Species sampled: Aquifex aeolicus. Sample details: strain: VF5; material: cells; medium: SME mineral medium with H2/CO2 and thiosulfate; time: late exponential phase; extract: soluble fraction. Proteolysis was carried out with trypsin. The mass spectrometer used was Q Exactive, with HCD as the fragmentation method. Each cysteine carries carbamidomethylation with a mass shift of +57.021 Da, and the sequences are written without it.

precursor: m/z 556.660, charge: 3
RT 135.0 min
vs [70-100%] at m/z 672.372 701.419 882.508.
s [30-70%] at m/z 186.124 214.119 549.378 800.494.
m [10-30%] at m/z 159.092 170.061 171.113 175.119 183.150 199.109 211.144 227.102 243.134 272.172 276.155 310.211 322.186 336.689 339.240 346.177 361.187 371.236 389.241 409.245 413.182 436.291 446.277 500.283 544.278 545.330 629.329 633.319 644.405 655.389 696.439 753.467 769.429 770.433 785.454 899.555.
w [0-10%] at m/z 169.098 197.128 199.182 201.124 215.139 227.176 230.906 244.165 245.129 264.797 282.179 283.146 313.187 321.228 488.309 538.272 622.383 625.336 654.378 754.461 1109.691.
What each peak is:
276.155  y(2) +EK
389.241  y(3) +L
488.309  y(4) +V
545.330  y(5) +G
644.405  y(6) +V
701.419  y(7) +G
800.494  y(8) +V
899.555  y(9) +V
1109.691  y(11) +PI
214.119  b(2) +NV
361.187  b(3) +F
769.429  b(7)
371.236  y(3)-H2O
186.124  a(2)
310.211  internal-PIV
313.187  internal-VGVG
346.177  internal-FPT
409.245  internal-PTPI
Candidate peptides:
- NVFPTPIVVGVGVLEK - 99%
PTMs: none
Chemical formula: C79H130N18O21
Intensity explained: 39%
Bond coverage: 11 of 15
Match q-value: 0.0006
Organism: Aquifex aeolicus
Stretches of unproven order: N1-V2, P4-T5, P6-I7, E15-K16
Probably co-isolated: KPIPLFGEIPEWLK (3+), giving b(3) 339.240, b(4) 436.291, y(3) 446.277, b(5) 549.378, y(5) 672.372, b(7) 753.467, y(6) 785.454, b(8) 882.508